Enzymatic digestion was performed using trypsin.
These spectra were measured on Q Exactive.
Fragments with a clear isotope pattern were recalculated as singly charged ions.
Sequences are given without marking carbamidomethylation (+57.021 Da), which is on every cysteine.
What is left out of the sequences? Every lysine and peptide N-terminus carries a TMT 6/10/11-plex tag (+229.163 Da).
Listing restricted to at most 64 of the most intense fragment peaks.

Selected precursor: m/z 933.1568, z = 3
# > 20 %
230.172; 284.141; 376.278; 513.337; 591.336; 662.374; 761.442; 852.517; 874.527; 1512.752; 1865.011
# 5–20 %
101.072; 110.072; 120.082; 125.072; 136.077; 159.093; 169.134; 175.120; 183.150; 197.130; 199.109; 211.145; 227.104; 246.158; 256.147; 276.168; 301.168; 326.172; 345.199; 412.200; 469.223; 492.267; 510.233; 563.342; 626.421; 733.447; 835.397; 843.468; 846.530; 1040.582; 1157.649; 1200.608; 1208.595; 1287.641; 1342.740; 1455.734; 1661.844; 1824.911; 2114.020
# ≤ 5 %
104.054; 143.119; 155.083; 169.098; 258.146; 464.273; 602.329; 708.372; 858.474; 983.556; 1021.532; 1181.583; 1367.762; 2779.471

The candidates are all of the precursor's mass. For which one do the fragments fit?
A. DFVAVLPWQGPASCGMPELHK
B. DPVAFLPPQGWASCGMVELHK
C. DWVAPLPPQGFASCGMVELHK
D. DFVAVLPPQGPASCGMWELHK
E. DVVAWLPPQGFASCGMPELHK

Which one? A, DFVAVLPWQGPASCGMPELHK. Matched fragment ions of the b and y series: 17 for A, 4 for B, 4 for C, 9 for D and 9 for E.

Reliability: high
Ion assignments: {"376.278": "y1", "513.337": "y2", "626.421": "y3", "852.517": "y5", "983.556": "y6", "1040.582": "y7", "1200.608": "y8", "1287.641": "y9", "1455.734": "y11", "1512.752": "y12", "345.199": "b1", "492.267": "b2", "591.336": "b3", "662.374": "b4", "761.442": "b5", "874.527": "b6", "1342.740": "b10", "464.273": "a2", "563.342": "a3", "733.447": "a5", "846.530": "a6", "155.083": "internal GP", "169.098": "internal PA", "183.150": "internal LP-CO", "199.109": "internal PE-CO", "211.145": "internal LP", "227.104": "internal PE", "256.147": "internal PW-CO", "284.141": "internal PW", "412.200": "internal PWQ", "469.223": "internal PWQG", "101.072": "Q immonium", "104.054": "M immonium", "110.072": "H immonium", "120.082": "F immonium", "159.093": "W immonium", "230.172": "intact tag"}